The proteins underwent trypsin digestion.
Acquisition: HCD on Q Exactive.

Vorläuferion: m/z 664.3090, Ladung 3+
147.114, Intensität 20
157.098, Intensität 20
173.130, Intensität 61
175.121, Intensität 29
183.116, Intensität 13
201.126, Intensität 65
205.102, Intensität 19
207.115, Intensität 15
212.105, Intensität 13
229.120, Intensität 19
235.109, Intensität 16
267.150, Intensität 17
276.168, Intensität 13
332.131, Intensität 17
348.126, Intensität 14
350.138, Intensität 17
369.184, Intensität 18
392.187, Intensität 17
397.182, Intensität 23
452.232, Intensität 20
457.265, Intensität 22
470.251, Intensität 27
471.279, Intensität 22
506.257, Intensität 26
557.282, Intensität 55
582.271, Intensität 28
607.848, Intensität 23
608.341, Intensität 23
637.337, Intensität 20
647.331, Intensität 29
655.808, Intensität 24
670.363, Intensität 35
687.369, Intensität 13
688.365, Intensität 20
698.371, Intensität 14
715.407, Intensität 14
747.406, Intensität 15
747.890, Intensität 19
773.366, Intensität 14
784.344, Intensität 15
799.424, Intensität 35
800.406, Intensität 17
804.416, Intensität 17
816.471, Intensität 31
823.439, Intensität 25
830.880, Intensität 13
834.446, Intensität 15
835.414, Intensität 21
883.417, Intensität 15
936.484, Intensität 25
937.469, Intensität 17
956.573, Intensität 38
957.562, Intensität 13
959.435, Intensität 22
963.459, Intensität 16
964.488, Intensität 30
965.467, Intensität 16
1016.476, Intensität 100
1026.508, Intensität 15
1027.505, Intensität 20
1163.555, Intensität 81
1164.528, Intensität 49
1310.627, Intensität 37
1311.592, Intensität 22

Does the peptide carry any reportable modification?
Yes; carbamidomethylation on C10.

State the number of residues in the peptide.
Peptide length = 17 residues.

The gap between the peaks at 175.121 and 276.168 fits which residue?
The gap amounts to 101.047; the matching residue is threonine (T) at residue mass 101.048.

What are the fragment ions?
175.121 is y(1), 276.168 is y(2), 207.115 is y(3)^2, 470.251 is y(4), 557.282 is y(5), 670.363 is y(6), 799.424 is y(7), 959.435 is y(8), 1016.476 is y(9), 1163.555 is y(10), 582.271 is y(10)^2, 1310.627 is y(11), 655.808 is y(11)^2, 201.126 is b(2), 452.232 is y(4)-H2O, 183.116 is b(2)-H2O, 173.130 is a(2), 348.126 is internal-TMD, 350.138 is internal-DSF

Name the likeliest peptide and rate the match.
VTMDSFFFGC[+57.0215]ELSGHTR 99%